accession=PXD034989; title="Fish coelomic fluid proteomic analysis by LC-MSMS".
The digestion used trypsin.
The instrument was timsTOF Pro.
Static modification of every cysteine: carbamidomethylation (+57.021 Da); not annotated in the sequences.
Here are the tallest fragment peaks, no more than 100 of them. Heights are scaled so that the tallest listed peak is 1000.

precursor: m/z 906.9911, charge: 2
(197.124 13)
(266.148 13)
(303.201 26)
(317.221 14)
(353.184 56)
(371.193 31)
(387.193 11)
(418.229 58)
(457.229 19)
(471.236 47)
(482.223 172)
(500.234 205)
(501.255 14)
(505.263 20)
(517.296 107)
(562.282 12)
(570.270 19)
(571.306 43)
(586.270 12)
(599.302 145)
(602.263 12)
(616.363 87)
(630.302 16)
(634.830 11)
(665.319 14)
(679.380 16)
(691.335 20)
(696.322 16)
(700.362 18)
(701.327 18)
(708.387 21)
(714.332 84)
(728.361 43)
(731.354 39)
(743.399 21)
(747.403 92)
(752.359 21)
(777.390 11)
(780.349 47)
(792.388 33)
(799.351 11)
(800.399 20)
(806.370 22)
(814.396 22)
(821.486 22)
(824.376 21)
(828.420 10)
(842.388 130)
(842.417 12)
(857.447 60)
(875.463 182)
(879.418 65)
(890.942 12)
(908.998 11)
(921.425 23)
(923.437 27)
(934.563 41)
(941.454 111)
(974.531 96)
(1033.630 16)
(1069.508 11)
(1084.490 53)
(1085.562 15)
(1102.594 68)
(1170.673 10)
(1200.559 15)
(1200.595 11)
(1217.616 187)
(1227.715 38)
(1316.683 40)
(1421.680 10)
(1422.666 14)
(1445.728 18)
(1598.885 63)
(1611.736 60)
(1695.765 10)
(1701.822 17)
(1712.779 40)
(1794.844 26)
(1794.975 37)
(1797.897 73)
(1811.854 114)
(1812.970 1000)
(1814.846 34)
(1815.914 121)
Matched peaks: 317.221 y3; 708.387 y6; 821.486 y7; 934.563 y8; 1033.630 y9; 1170.673 y10; 1227.715 y11; 743.399 y13^2; 1598.885 y14; 857.447 y15^2; 457.229 b4; 586.270 b5; 780.349 b7; 879.418 b8; 634.830 b11^2; 777.390 b14^2; 752.359 a7; 1812.970 precursor
Match: VDLEEGHVIIYLDGLK
Chance of being right: 0.45
Competing matches: VDLEEGHVIIYIDGLK - 0.45
Precursor neutral mass: 1811.968 Da
Likely also present: VTGWGNLYETWSSSPK [z=2] - 418.229 y4; 505.263 y5; 691.335 y6; 792.388 y7; 921.425 y8; 1084.490 y9; 1611.736 y14; 1712.779 y15